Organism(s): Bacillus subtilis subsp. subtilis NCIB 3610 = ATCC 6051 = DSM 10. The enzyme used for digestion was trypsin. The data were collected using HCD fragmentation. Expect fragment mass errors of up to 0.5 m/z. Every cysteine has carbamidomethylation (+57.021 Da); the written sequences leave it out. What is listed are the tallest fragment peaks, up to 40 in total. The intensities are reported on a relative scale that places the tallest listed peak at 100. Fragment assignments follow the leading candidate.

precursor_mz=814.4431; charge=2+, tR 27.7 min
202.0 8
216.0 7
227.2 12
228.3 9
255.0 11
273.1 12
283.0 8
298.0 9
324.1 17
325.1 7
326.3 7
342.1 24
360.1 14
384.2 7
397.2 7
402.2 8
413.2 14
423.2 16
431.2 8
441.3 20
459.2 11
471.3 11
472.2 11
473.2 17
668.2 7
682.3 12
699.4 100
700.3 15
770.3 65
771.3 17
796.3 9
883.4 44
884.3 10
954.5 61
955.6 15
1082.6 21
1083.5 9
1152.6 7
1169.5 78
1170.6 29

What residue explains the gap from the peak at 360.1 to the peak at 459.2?
The spacing comes out at 99.1. That corresponds to valine (V), residue mass 99.1.

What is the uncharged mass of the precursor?
It comes to 1626.872 Da, via (m/z − 1.00728) × 2.

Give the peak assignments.
216.0 is b3 | 255.0 is b4-H2O | 273.1 is b4 | 342.1 is b5-H2O | 360.1 is b5 | 384.2 is y3-H2O | 402.2 is y3 | 431.2 is a6 | 441.3 is b6-H2O | 459.2 is b6 | 473.2 is y4 | 682.3 is y6-NH3 | 699.4 is y6 | 700.3 is y6 iso1 | 770.3 is y7 | 771.3 is y7 iso1 | 883.4 is y8 | 884.3 is y8 iso1 | 954.5 is y9 | 955.6 is y9 iso1 | 1082.6 is y10 | 1083.5 is y10 iso1 | 1152.6 is y11-NH3 | 1169.5 is y11 | 1170.6 is y11 iso1

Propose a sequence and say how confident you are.
SAGGSVSQALAPEAVKR [99%]

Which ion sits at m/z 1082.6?
Identity of m/z 1082.6: y10 - the last 10 residues (QALAPEAVKR), charge 1+.

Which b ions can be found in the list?
b3, b4, b5 and b6.